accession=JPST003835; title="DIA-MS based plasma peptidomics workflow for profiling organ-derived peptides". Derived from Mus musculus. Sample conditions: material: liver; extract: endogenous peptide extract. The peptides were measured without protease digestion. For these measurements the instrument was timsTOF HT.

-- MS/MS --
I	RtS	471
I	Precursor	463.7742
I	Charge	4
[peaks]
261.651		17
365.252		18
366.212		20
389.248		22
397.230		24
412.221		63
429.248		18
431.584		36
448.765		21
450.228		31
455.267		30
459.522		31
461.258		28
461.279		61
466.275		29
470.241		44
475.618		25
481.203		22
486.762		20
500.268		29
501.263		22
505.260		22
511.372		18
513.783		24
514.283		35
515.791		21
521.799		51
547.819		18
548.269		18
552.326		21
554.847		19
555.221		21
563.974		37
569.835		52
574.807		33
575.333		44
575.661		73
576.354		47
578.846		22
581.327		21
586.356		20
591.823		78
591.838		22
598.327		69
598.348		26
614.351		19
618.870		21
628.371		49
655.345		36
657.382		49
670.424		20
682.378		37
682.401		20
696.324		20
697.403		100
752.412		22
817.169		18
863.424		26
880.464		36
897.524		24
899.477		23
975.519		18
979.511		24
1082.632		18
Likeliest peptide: KGKDIKGVSEIVHEGKK (confidence 99%)
Chemical formula: C81H142N24O25; Calculated monoisotopic mass: 1851.0578 Da; Error: +5.3 ppm; Explained intensity: 37%; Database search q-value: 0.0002; From protein: Fatty acid-binding protein, liver (Fabp1, P12710); Residues: 31-47; Taxon: Mus musculus; Measured neutral mass: 1851.068 Da
Peak identities:
mz,ion
461.279,y4
598.327,y5
697.403,y6
513.783,y9²⁺
591.823,y11²⁺
575.333,y16³⁺
429.248,b4
670.424,b6
521.799,b10²⁺
397.230,y7-NH3²⁺
461.258,y8-H2O²⁺
505.260,y9-NH3²⁺
412.221,b4-NH3
448.765,b9-NH3²⁺
569.835,b11-NH3²⁺
618.870,b12-H2O²⁺
752.412,b14-NH3²⁺
459.522,precursor-NH3⁴⁺